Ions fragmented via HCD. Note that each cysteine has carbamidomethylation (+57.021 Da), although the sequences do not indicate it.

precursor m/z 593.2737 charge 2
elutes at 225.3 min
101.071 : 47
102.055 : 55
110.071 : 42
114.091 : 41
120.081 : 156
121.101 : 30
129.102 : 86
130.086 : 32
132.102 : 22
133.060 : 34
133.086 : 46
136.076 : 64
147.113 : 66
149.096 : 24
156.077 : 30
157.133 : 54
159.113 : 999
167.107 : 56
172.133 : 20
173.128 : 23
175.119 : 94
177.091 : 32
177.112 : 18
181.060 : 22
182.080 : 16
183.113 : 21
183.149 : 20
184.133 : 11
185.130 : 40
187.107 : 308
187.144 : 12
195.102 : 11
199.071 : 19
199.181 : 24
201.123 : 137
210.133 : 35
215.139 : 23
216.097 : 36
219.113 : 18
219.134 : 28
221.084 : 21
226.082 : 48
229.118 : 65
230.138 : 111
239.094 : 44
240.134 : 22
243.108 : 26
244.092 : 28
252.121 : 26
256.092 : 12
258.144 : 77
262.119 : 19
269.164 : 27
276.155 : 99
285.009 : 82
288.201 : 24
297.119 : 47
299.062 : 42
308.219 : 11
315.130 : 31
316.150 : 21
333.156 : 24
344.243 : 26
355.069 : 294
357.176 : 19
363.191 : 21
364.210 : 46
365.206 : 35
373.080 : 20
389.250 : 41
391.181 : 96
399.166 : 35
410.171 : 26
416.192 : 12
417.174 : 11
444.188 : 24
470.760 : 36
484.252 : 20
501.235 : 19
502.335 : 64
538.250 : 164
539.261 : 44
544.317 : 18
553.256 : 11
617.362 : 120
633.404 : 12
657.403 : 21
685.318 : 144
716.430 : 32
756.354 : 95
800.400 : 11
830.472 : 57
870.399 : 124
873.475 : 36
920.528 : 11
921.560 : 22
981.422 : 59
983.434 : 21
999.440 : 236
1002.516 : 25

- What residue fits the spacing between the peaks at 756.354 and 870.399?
  Taking the difference yields 114.045, in agreement with asparagine (N), residue mass 114.043.

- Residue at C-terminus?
  Lysine, written K.

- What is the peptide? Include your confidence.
  SVENAFFDEK (confidence 0.99)

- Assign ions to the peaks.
  E immonium = 102.055, F immonium = 120.081, y1-H2O = 129.102, y1-NH3 = 130.086, y1 = 147.113, a2 = 159.113, b2 = 187.107, internal-VE-CO = 201.123, internal-EN-CO = 216.097, internal-AF = 219.113, internal-EN-H2O = 226.082, internal-VE = 229.118, internal-EN = 244.092, y2-H2O = 258.144, y2 = 276.155, internal-ENA-H2O = 297.119, internal-ENA = 315.130, b3 = 316.150, internal-NAF = 333.156, y3 = 391.181, internal-FFD = 410.171, b5 = 501.235, y4 = 538.250, y5 = 685.318, y6 = 756.354, y7 = 870.399, y8-H2O = 981.422, y8 = 999.440

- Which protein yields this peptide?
  Importin-4 (IPO4, Q8TEX9), residues 664 to 673.

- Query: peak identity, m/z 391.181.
  It is y3 at m/z 391.181: the last 3 residues (DEK), charge 1+.

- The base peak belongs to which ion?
  That peak, m/z 159.113, is a2: the first 2 residues (SV), charge 1+, minus CO.